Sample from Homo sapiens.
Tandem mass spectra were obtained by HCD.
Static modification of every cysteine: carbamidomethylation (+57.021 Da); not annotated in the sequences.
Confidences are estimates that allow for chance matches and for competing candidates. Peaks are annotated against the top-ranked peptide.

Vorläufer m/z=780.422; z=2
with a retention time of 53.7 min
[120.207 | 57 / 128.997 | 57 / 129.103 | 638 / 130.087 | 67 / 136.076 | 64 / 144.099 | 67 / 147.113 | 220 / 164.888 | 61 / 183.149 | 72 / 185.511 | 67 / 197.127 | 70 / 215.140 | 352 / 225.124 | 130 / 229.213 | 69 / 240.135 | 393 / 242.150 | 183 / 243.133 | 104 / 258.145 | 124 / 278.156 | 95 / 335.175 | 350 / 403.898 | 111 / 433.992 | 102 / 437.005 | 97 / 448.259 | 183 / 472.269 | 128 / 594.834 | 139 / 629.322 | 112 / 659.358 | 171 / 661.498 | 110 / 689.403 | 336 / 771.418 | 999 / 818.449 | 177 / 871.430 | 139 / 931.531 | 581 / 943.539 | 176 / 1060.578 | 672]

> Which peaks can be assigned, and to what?
y1 +K = 147.11 | y2 +M = 278.16 | y3 +G = 335.18 | y4 +I = 448.26 | y6 +LQ = 689.40 | y7 +E = 818.45 | y8 +L = 931.53 | y9 +E = 1060.58 | y10^2+ +K = 594.83 | y11^2+ +E = 659.36 | b2 +EL = 243.13 | b5 +EKE = 629.32 | b7 +LE = 871.43 | y1-H2O = 129.10 | y1-NH3 = 130.09 | b2-H2O = 225.12 | a2 = 215.14 | parent-H2O^2+ = 771.42 | internal EK-H2O = 240.14 | internal LQ = 242.15 | internal EK = 258.15

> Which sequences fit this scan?
ELEKELELQIGMK, 0.99

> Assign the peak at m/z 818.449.
At m/z 818.449: y7, corresponding to the last 7 residues (ELQIGMK), charge 1+.

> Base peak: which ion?
For m/z 771.418, the assignment is parent-H2O^2+: the whole peptide after loss of water.

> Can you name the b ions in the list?
b2, b5 and b7.